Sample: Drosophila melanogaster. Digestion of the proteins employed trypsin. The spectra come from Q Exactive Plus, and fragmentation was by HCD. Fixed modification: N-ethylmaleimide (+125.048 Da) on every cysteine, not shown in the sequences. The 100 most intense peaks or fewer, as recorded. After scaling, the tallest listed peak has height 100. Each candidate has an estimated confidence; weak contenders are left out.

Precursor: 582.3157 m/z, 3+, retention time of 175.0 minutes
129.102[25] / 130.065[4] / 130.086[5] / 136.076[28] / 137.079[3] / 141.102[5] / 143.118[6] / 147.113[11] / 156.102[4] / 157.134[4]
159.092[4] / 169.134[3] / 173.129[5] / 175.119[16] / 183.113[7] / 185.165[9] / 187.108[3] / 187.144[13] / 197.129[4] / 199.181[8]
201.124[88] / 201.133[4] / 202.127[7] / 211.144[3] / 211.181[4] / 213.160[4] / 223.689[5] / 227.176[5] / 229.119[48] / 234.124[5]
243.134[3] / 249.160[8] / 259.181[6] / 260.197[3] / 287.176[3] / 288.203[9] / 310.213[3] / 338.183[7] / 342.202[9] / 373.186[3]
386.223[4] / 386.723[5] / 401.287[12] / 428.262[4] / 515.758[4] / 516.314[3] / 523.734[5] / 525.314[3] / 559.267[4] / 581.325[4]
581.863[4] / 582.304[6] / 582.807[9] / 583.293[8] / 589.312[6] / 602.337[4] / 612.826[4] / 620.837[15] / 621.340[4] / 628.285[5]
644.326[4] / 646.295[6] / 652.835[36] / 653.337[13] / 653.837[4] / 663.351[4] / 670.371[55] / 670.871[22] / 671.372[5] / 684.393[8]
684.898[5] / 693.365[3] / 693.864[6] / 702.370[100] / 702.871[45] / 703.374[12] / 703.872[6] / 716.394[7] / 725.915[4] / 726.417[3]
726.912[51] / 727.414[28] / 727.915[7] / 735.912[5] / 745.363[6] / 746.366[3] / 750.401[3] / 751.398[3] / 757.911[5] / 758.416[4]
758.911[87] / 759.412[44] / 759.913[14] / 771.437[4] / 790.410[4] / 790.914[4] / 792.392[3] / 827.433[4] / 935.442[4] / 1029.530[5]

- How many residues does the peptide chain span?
  The peptide has 14 residues.

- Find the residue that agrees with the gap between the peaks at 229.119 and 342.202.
  Difference 113.083, in line with leucine or isoleucine (L/I) (residue mass 113.084).

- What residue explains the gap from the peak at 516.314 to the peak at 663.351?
  The gap comes to 147.037. The residue that fits is methionine (M) with oxidation, residue mass 147.035.

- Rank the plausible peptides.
  DLIVNRLEEM[+15.9949]DLLR
Confidence: almost certain, 99%

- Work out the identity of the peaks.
  175.12 = y1; 185.17 = internal IV-CO; 199.18 = internal LI-CO; 201.12 = a2; 202.13 = a2 13C; 213.16 = internal IV; 227.18 = internal LI; 229.12 = b2; 243.13 = internal LE; 288.20 = y2; 342.20 = b3; 401.29 = y3; 516.31 = y4; 620.84 = y10-CH4SO^2; 621.34 = y10-CH4SO^2 13C; 644.33 = y10-NH3^2; 652.84 = y10^2; 653.34 = y10^2 13C; 653.84 = y10^2 13C2; 663.35 = y5; 670.37 = y11-CH4SO^2; 670.87 = y11-CH4SO^2 13C; 671.37 = y11-CH4SO^2 13C2; 693.37 = y11-H2O^2; 702.37 = y11^2; 702.87 = y11^2 13C; 703.37 = y11^2 13C2; 703.87 = y11^2 13C3; 726.91 = y12-CH4SO^2; 727.41 = y12-CH4SO^2 13C; 727.92 = y12-CH4SO^2 13C2; 750.40 = y12-NH3^2; 758.91 = y12^2; 759.41 = y12^2 13C; 759.91 = y12^2 13C2; 792.39 = y6